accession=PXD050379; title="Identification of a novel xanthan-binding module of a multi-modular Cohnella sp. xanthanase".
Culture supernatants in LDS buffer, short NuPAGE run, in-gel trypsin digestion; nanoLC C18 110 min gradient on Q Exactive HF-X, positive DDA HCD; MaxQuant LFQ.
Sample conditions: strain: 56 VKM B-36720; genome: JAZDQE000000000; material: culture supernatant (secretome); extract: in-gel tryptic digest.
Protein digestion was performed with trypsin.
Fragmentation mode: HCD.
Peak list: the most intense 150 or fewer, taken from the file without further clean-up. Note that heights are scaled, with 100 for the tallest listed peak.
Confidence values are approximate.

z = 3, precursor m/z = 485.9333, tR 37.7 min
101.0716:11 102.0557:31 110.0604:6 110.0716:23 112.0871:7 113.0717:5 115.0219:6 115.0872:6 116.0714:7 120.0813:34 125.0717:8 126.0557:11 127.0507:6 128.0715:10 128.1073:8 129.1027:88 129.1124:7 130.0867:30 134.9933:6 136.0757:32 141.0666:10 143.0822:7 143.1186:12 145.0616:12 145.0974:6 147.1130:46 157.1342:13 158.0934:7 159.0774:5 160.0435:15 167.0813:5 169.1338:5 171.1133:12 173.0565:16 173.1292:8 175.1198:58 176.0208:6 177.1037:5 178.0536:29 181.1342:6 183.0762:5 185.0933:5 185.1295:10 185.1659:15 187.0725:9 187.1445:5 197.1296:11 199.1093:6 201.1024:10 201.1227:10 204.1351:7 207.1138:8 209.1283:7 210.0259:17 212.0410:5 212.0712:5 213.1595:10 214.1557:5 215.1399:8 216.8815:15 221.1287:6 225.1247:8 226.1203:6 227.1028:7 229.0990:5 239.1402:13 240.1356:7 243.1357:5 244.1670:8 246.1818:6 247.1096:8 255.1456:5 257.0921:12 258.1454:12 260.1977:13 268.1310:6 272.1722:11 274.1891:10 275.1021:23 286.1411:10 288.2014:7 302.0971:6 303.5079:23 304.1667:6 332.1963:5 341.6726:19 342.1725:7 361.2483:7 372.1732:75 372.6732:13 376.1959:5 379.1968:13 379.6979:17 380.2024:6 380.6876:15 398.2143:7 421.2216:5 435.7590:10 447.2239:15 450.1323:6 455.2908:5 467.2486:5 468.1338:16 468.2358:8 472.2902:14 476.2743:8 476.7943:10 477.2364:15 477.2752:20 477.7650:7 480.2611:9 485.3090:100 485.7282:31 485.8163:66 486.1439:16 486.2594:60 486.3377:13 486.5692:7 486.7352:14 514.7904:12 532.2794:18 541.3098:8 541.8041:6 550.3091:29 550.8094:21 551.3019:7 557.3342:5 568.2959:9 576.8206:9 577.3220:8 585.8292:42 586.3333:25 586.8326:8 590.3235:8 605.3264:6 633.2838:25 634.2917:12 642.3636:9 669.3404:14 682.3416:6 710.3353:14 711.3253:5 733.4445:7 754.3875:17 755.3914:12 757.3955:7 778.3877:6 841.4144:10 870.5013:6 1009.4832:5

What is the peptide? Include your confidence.
DGLAAGTHTATVTIK
ID confidence: very strong, 99%

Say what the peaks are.
imm H at 110.0716; y1-H2O at 129.1027; y1-NH3 at 130.0867; a2 at 145.0616; y1 at 147.1130; b2 at 173.0565; a3 at 258.1454; y2 at 260.1977; b3-H2O at 268.1310; b3 at 286.1411; y3 at 361.2483; y8^2+ at 435.7590; y9-H2O^2+ at 477.2752; y9-NH3^2+ at 477.7650; p-NH3^3+ at 480.2611; y10^2+ at 514.7904; y11-H2O^2+ at 541.3098; y11-NH3^2+ at 541.8041; y11^2+ at 550.3091; y11^2+ M+1 at 550.8094; y12-H2O^2+ at 576.8206; y12-H2O^2+ M+1 at 577.3220; y12^2+ at 585.8292; y12^2+ M+1 at 586.3333; y12^2+ M+2 at 586.8326; y13^2+ at 642.3636; y7 at 733.4445; y8 at 870.5013